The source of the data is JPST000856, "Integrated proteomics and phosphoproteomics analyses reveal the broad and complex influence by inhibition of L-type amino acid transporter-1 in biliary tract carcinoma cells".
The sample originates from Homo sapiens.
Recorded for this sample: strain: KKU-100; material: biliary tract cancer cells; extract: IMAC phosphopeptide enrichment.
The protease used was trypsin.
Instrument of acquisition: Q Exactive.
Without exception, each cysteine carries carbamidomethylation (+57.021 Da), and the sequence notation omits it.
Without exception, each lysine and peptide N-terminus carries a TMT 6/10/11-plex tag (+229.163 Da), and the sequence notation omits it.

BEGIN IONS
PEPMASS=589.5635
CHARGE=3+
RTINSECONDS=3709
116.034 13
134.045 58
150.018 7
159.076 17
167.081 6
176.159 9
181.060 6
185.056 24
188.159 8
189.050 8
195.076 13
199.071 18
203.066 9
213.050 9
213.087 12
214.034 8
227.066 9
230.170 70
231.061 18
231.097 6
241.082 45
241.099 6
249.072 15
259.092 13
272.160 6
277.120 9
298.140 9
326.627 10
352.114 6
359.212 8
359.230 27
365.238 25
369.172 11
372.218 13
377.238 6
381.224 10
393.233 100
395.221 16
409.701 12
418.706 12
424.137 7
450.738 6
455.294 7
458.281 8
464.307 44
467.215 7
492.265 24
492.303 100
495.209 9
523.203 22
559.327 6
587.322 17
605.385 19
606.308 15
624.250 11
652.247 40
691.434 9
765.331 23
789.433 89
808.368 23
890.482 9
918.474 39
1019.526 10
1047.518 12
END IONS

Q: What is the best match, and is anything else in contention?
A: YVIS(+79.97)DEEEEDDD
P(correct): 0.99

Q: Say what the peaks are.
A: y1-H2O 116.034, y1 134.045, tag ion 230.170, y2-H2O 231.061, int. EE-CO 231.097, int. EE-H2O 241.082, y2 249.072, int. EE 259.092, a1 365.238, b1 393.233, a2 464.307, b2 492.303, b3 605.385, b5-H3PO4 789.433, b6-H3PO4 918.474, b7-H3PO4 1047.518

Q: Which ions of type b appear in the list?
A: b1, b2 and b3.

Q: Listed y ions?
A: y1 and y2.

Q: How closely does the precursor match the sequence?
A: Error in ppm: +1.6 (calculated m/z 589.5625).

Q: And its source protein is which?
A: RNA polymerase-associated protein LEO1 (LEO1, Q8WVC0), residues 655 to 666.